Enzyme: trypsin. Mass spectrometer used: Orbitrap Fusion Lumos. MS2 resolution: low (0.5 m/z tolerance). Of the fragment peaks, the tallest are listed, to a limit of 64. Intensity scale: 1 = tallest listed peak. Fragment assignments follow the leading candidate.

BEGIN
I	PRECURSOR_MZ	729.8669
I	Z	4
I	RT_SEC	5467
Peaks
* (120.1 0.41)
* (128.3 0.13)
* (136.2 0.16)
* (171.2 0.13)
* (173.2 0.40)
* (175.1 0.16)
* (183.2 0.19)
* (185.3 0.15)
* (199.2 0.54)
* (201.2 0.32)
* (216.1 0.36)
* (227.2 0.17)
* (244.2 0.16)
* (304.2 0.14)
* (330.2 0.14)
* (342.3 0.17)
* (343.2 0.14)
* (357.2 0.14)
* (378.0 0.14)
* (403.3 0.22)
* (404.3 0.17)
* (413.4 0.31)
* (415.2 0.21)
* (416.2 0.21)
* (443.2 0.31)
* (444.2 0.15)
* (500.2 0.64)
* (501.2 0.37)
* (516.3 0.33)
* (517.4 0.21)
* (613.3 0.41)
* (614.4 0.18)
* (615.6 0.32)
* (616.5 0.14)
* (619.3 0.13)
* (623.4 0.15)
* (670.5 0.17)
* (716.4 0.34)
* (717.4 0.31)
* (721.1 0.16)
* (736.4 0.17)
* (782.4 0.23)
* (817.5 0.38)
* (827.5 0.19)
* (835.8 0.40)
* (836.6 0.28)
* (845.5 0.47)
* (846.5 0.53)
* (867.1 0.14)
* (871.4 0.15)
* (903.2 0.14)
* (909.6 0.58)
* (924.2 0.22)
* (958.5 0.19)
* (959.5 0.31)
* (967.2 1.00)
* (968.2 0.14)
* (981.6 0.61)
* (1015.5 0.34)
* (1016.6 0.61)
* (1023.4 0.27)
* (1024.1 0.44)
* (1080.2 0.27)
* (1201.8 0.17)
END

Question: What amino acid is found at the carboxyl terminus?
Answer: K (lysine).

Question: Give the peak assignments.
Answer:
ion	m/z
y4	613.3
y6 +VD	827.5
y10^2	670.5
y13^2 +SED	835.8
y14^2 +F	909.6
y15^2 +D	967.2
y16^2 +L	1023.4
y17^2 +L	1080.2
y19^2 +NE	1201.8
b2 +VT	201.2
b8	871.4
b2-H2O	183.2
a2	173.2
imm. F	120.1
imm. Y	136.2
y4 13C	614.4

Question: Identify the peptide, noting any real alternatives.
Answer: VTSQVNELLDFSEDRENLVDFYRK
Reliability: near certain, 99%
Close rivals: n/a

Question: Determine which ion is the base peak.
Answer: The peak at m/z 967.2 is assigned to y15^2, which represents the last 15 residues (DFSEDRENLVDFYRK), charge 2+.

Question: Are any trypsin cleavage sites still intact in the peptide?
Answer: 2 left uncut: after R15 and R23.

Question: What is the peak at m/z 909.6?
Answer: m/z 909.6, ion y14^2, the last 14 residues (FSEDRENLVDFYRK), charge 2+.

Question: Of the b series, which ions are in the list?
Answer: b2 and b8.